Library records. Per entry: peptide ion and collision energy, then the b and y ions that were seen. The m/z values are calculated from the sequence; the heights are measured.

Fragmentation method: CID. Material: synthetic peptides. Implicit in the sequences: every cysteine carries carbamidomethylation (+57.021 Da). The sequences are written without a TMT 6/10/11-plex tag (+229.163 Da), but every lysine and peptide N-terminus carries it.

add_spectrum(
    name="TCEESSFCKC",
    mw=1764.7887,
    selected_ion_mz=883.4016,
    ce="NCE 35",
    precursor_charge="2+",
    peak_list=[
    (331.218, 9, "b1"),
    (491.249, 8, "b2"),
    (509.238, 2, "y6(2+)"),
    (536.306, 12, "y2"),
    (620.291, 26, "b3"),
    (638.281, 2, "y8(2+)"),
    (696.337, 25, "y3"),
    (718.296, 42, "y9(2+)"),
    (749.334, 47, "b4"),
    (794.381, 100, "b9(2+)"),
    (836.366, 26, "b5"),
    (843.405, 26, "y4"),
    (923.398, 15, "b6"),
    (930.438, 21, "y5"),
    (1017.469, 41, "y6"),
    (1070.466, 16, "b7"),
    (1146.512, 28, "y7"),
    (1230.497, 12, "b8"),
    (1275.555, 12, "y8"),
    (1435.585, 13, "y9")
]
)

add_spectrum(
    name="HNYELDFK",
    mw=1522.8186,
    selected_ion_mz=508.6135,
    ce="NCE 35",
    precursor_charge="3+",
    peak_list=[
    (241.140, 4, "b2(2+)"),
    (262.176, 4, "y2(2+)"),
    (319.689, 3, "y3(2+)"),
    (322.671, 23, "b3(2+)"),
    (367.229, 10, "b1"),
    (376.231, 5, "y4(2+)"),
    (376.276, 66, "y1"),
    (387.193, 90, "b4(2+)"),
    (440.753, 4, "y5(2+)"),
    (443.735, 70, "b5(2+)"),
    (481.272, 8, "b2"),
    (501.248, 100, "b6(2+)"),
    (522.284, 6, "y6(2+)"),
    (523.344, 62, "y2"),
    (574.782, 14, "b7(2+)"),
    (579.306, 1, "y7(2+)"),
    (638.371, 70, "y3"),
    (644.335, 10, "b3"),
    (751.455, 26, "y4"),
    (773.378, 23, "b4"),
    (880.498, 6, "y5"),
    (886.462, 3, "b5"),
    (1001.489, 3, "b6")
]
)

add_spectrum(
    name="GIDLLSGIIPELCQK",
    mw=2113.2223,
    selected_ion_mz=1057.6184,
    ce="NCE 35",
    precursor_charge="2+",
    peak_list=[
    (376.276, 11, "y1"),
    (400.276, 11, "b2"),
    (504.334, 7, "y2"),
    (515.303, 81, "b3"),
    (628.387, 33, "b4"),
    (664.365, 12, "y3"),
    (741.471, 35, "b5"),
    (743.929, 16, "y11(2+)"),
    (777.449, 18, "y4"),
    (800.471, 5, "y12(2+)"),
    (828.503, 18, "b6"),
    (857.984, 2, "y13(2+)"),
    (885.524, 29, "b7"),
    (906.492, 4, "y5"),
    (914.526, 3, "y14(2+)"),
    (998.608, 59, "b8"),
    (1003.544, 100, "y6"),
    (1111.692, 52, "b9"),
    (1116.628, 26, "y7"),
    (1208.745, 1, "b10"),
    (1229.713, 4, "y8"),
    (1286.734, 9, "y9"),
    (1337.788, 4, "b11"),
    (1373.766, 11, "y10"),
    (1450.872, 1, "b12"),
    (1486.850, 3, "y11"),
    (1599.934, 4, "y12")
]
)

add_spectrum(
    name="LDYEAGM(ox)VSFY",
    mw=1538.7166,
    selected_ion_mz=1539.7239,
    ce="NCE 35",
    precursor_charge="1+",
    peak_list=[
    (458.281, 24, "b2"),
    (621.345, 18, "b3"),
    (662.285, 1, "y5"),
    (750.387, 63, "b4"),
    (790.344, 1, "y7"),
    (821.424, 57, "b5"),
    (878.446, 46, "b6"),
    (919.387, 1, "y8"),
    (1025.481, 71, "b7"),
    (1082.450, 5, "y9"),
    (1124.550, 100, "b8"),
    (1197.477, 1, "y10"),
    (1211.582, 47, "b9"),
    (1358.650, 73, "b10")
]
)

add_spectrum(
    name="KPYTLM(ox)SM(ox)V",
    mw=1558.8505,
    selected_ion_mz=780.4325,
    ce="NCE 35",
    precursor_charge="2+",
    peak_list=[
    (531.342, 17, "b5(2+)"),
    (587.428, 100, "b1"),
    (604.859, 33, "b6(2+)"),
    (648.375, 33, "b7(2+)"),
    (713.321, 33, "y6"),
    (721.893, 100, "b8(2+)"),
    (973.437, 50, "y8"),
    (1061.676, 17, "b5")
]
)

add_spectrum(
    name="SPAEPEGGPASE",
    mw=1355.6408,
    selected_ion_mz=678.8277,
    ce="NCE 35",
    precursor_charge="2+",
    peak_list=[
    (235.092, 5, "y2"),
    (317.202, 5, "b1"),
    (403.182, 11, "y4"),
    (414.255, 1, "b2"),
    (460.204, 6, "y5"),
    (485.292, 12, "b3"),
    (517.225, 15, "y6"),
    (614.335, 100, "b4"),
    (646.268, 9, "y7"),
    (743.321, 84, "y8"),
    (840.430, 21, "b6"),
    (872.363, 11, "y9"),
    (897.452, 10, "b7"),
    (954.473, 25, "b8"),
    (1040.453, 6, "y11"),
    (1122.563, 13, "b10")
]
)

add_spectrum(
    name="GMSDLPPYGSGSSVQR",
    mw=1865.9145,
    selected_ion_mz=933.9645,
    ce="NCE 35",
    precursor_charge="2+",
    peak_list=[
    (287.192, 1, "b1"),
    (418.232, 4, "b2"),
    (489.278, 2, "y4"),
    (505.264, 3, "b3"),
    (567.781, 1, "y11(2+)"),
    (576.310, 4, "y5"),
    (620.291, 100, "b4"),
    (633.331, 3, "y6"),
    (720.363, 6, "y7"),
    (725.352, 1, "y14(2+)"),
    (733.375, 43, "b5"),
    (777.385, 5, "y8"),
    (790.872, 3, "y15(2+)"),
    (830.428, 6, "b6"),
    (940.448, 4, "y9"),
    (1037.501, 6, "y10"),
    (1090.544, 3, "b8"),
    (1134.554, 53, "y11"),
    (1147.566, 2, "b9"),
    (1234.598, 1, "b10"),
    (1247.638, 47, "y12"),
    (1362.665, 2, "y13"),
    (1378.651, 1, "b12"),
    (1449.697, 3, "y14"),
    (1465.683, 3, "b13"),
    (1564.751, 1, "b14"),
    (1692.810, 6, "b15")
]
)

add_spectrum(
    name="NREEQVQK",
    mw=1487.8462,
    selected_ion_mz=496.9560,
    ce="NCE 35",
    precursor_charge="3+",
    peak_list=[
    (188.642, 3, "y1(2+)"),
    (250.661, 12, "b2(2+)"),
    (252.671, 4, "y2(2+)"),
    (302.205, 4, "y3(2+)"),
    (315.182, 20, "b3(2+)"),
    (344.213, 9, "b1"),
    (366.234, 46, "y4(2+)"),
    (376.276, 77, "y1"),
    (379.703, 100, "b4(2+)"),
    (430.756, 13, "y5(2+)"),
    (443.733, 76, "b5(2+)"),
    (500.314, 1, "b2"),
    (504.334, 78, "y2"),
    (557.296, 39, "b7(2+)"),
    (573.327, 10, "y7(2+)"),
    (603.403, 53, "y3"),
    (629.357, 4, "b3"),
    (731.461, 37, "y4"),
    (758.399, 9, "b4"),
    (860.504, 10, "y5"),
    (886.458, 6, "b5"),
    (985.526, 5, "b6"),
    (989.547, 5, "y6"),
    (1113.585, 5, "b7")
]
)

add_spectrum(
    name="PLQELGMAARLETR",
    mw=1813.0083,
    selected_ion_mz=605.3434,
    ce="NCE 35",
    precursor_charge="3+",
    peak_list=[
    (175.119, 1, "y1"),
    (276.167, 27, "y2"),
    (405.209, 1, "y3"),
    (440.307, 4, "b2"),
    (474.258, 2, "y8(2+)"),
    (518.293, 3, "y4"),
    (559.311, 17, "y10(2+)"),
    (568.366, 7, "b3"),
    (623.832, 2, "y11(2+)"),
    (648.868, 10, "b10(2+)"),
    (687.862, 2, "y12(2+)"),
    (697.408, 15, "b4"),
    (705.410, 7, "b11(2+)"),
    (744.404, 3, "y13(2+)"),
    (745.432, 1, "y6"),
    (769.932, 100, "b12(2+)"),
    (810.492, 2, "b5"),
    (820.456, 11, "b13(2+)"),
    (867.514, 6, "b6"),
    (998.554, 1, "b7")
]
)